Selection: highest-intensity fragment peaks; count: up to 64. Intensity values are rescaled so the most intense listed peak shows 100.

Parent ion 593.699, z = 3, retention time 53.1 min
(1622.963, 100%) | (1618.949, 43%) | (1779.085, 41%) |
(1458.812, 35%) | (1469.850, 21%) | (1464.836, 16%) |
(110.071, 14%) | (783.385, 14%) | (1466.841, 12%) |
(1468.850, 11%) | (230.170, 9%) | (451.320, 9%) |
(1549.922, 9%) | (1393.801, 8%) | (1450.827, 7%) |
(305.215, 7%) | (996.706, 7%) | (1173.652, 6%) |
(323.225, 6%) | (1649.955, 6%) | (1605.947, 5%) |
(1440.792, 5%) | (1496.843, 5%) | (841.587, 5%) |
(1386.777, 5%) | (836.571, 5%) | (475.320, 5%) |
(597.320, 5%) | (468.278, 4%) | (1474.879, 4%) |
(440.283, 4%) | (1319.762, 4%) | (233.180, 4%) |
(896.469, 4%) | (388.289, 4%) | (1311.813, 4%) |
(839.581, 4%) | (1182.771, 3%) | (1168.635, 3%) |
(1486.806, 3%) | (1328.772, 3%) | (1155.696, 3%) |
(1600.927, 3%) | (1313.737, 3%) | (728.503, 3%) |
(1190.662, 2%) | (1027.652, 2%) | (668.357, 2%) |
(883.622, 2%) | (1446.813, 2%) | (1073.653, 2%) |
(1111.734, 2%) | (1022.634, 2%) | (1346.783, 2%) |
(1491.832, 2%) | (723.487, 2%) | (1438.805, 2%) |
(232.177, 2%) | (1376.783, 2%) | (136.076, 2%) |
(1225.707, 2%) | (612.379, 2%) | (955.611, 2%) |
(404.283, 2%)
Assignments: 451.32 [y(1) +K[+304.2071]] | 883.62 [y(2) +K[+304.2071]] | 996.71 [y(3) +L] | 1111.73 [y(4) +D] | 1182.77 [y(5) +A] | 1311.81 [y(6) +E] | 468.28 [b(1) +[+304.2071]-Y] | 597.32 [b(2) +E] | 668.36 [b(3) +A] | 783.39 [b(4) +D] | 896.47 [b(5) +L] | 1328.77 [b(6) +K[+304.2071]] | 440.28 [a(1)] | 1779.09 [prec] | 136.08 [immonium Y] | 305.22 [tag ion]
Suggested sequence: [+304.2071]-YEADLK[+304.2071]K[+304.2071] (90%)
Chemical formula: C63[13C]21H138N12[15N]6O22
Monoisotopic mass: 1778.0760 Da
Backbone bonds with an ion: 6 of 6
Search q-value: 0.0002
From protein: CCR4-NOT transcription complex, subunit 3 (Cnot3, D3ZUV9)
Precursor neutral mass: 1778.075 Da
Order taken from the database: none

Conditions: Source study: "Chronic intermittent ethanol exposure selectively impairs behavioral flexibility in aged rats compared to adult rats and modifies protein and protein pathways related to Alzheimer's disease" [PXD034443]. Organism of origin: Rattus norvegicus. The enzyme used for digestion was trypsin. Spectra from Q Exactive HF.